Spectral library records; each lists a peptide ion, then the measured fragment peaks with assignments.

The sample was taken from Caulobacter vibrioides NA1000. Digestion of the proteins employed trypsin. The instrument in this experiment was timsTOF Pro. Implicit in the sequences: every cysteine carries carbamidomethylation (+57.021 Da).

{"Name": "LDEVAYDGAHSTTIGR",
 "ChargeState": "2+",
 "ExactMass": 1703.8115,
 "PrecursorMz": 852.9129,
 "ms2": [[229.1183, 2, "b2"], [232.1363, 4, "y2"], [245.0719, 1], [325.1867, 1], [345.1541, 1], [350.1500, 1], [358.1615, 7, "b3"], [386.1512, 2], [394.2122, 1], [420.1498, 1], [424.1845, 1], [429.1945, 2], [429.2374, 4, "y4-NH3"], [430.2069, 1], [436.1891, 1], [446.2780, 1, "y4"], [451.1925, 1], [457.2276, 3, "b4"], [463.2196, 1, "internal-EVAY"], [500.2724, 3, "a5"], [514.2380, 1], [516.2294, 1], [528.2476, 1], [528.2701, 3, "b5"], [529.2664, 3], [571.7582, 1], [573.2056, 1], [575.2623, 1], [578.2431, 2], [589.2823, 2, "y11^2"], [610.3137, 1], [624.7933, 2, "y12^2"], [634.3525, 10, "y6"], [650.3210, 1], [657.8337, 2], [661.2825, 2], [663.3297, 3, "a6"], [674.3390, 4, "y13^2"], [691.3317, 1, "b6"], [709.7990, 2], [722.4018, 1], [771.4056, 8, "y7"], [771.4393, 1], [824.8272, 2], [842.4348, 1, "y8"], [843.4594, 2], [843.9044, 3, "precursor-H2O^2"], [845.9131, 1], [856.4655, 2], [888.9447, 1], [891.3685, 1], [899.4688, 18, "y9"], [913.3358, 1], [1014.4913, 2, "y10"], [1014.5339, 2], [1015.5040, 3], [1073.5063, 2], [1177.5597, 5, "y11"], [1248.5876, 4, "y12"], [1476.6998, 4, "y14"], [1591.7412, 5, "y15"], [1686.7987, 9], [1704.8186, 100, "precursor"], [1704.9030, 2]]}
P(correct): 99%

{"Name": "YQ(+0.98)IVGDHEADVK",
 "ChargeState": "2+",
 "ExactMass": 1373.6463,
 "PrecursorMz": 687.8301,
 "ms2": [[246.1789, 2, "y2"], [246.4274, 3], [249.0995, 2], [256.0886, 2], [265.1154, 6, "a2"], [280.0822, 2], [282.1585, 3], [292.1677, 3], [293.1110, 24, "b2"], [293.1267, 2], [310.0520, 3], [359.1532, 2], [361.1758, 2], [389.2600, 2], [403.1477, 2], [406.1951, 22, "b3"], [421.6801, 3], [453.1732, 5, "internal-DHEA"], [486.2388, 2], [486.7139, 3], [510.2057, 2], [523.2006, 2], [523.2477, 3], [539.2856, 2], [541.7723, 11, "y10^2"], [545.2596, 2, "b5-NH3"], [555.2111, 2], [560.2487, 2], [565.7496, 2], [573.2359, 3], [586.2570, 3], [605.6086, 3], [606.3103, 3, "y11^2"], [606.8018, 2], [609.3048, 2], [616.2787, 2], [619.1755, 2], [621.2883, 3], [627.2402, 2], [637.2625, 3], [646.8164, 2], [648.2631, 2], [665.7942, 2], [666.8447, 3], [667.2701, 3], [679.2930, 2], [698.3428, 7, "y6"], [724.2827, 2], [731.2650, 3], [813.3760, 5, "y7"], [832.9335, 4], [837.3735, 6], [870.3937, 39, "y8"], [941.9753, 3], [969.4576, 22, "y9"], [969.4828, 5], [972.4835, 2], [1056.5125, 2], [1082.5615, 5, "y10"], [1083.5457, 17], [1129.4862, 9, "b10"], [1355.6353, 9], [1374.6587, 100], [1376.6976, 6]]}
P(correct): 98%

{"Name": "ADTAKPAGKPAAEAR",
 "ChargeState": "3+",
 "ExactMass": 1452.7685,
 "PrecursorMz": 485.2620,
 "ms2": [[246.1546, 7, "y2"], [257.1591, 3, "internal-AGK"], [267.1481, 4], [269.1215, 4], [270.1044, 6, "b3-H2O"], [283.1755, 2, "internal-GKP"], [288.1135, 4, "b3"], [297.1613, 3], [307.6669, 9, "y6^2"], [314.9341, 4], [336.2043, 5], [340.1678, 2], [341.1382, 4], [341.1791, 3], [345.6809, 4], [351.8173, 3], [354.2075, 9], [354.2228, 9], [358.1635, 9], [358.1725, 5, "y3-NH3"], [361.1698, 3], [368.2343, 2], [369.1823, 6], [370.1786, 1], [375.2046, 4, "y3"], [376.1837, 3], [395.1907, 3], [398.2028, 2], [425.2419, 3], [429.2057, 2, "y4-NH3"], [433.2605, 3], [436.2454, 5], [446.2332, 29, "y4"], [448.2399, 3], [479.9216, 3], [480.2513, 3], [482.3018, 4], [500.2538, 2, "y5-NH3"], [505.2604, 4], [517.2756, 38, "y5"], [518.2607, 3], [518.7512, 1], [527.2982, 1], [545.2781, 2], [548.3220, 2, "y11^2"], [548.8190, 6], [554.3532, 4], [584.2969, 4, "b6"], [586.2762, 2], [612.3184, 2], [614.3232, 100, "y6"], [615.3591, 2], [631.3558, 5], [634.8622, 5], [664.3771, 2], [691.8815, 5, "y14^2"], [796.4324, 4], [799.4407, 5, "y8"], [801.4575, 4], [870.4926, 5, "y9"], [909.4778, 3], [967.5397, 19, "y10"], [971.5454, 2]]}
P(correct): 99%

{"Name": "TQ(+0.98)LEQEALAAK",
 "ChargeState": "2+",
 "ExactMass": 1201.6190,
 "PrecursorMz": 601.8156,
 "ms2": [[204.1055, 7], [226.1547, 6], [258.1060, 6], [272.1356, 7], [289.1870, 18, "y3"], [314.1674, 6], [314.1826, 8], [327.1572, 5, "b3-NH3"], [336.1724, 5], [339.1317, 4], [341.1499, 5], [344.1826, 19, "b3"], [354.1642, 6], [356.1359, 12], [381.1543, 5], [387.1508, 5, "internal-EQE"], [395.2123, 5], [402.2727, 32, "y4"], [403.7139, 6], [428.2395, 6], [441.2242, 6], [473.2268, 17, "b4"], [473.3101, 33, "y5"], [491.3118, 5], [492.2598, 9], [496.2383, 5], [501.7567, 5], [506.7744, 5], [507.2415, 5], [523.7586, 5], [543.2775, 8], [549.2621, 7], [550.2185, 5], [553.2682, 11], [572.2733, 5], [574.3170, 5], [579.2688, 7], [593.3177, 5], [603.7745, 5], [608.7889, 5], [641.3070, 14], [676.8024, 5], [685.3550, 7], [713.3160, 7], [713.3778, 39, "y7-NH3"], [727.3732, 5], [730.4128, 77, "y7"], [735.3319, 21], [737.3499, 5], [749.3763, 7], [784.3450, 5, "b7-NH3"], [839.3397, 6], [841.4498, 11, "y8-H2O"], [842.4268, 5, "y8-NH3"], [848.4108, 8], [859.4504, 80, "y8"], [898.4291, 6], [921.3560, 9], [972.5351, 100, "y9"], [975.5526, 5], [1101.5645, 7, "y10"], [1184.6064, 19], [1202.6165, 18], [1203.5498, 11]]}
P(correct): 98%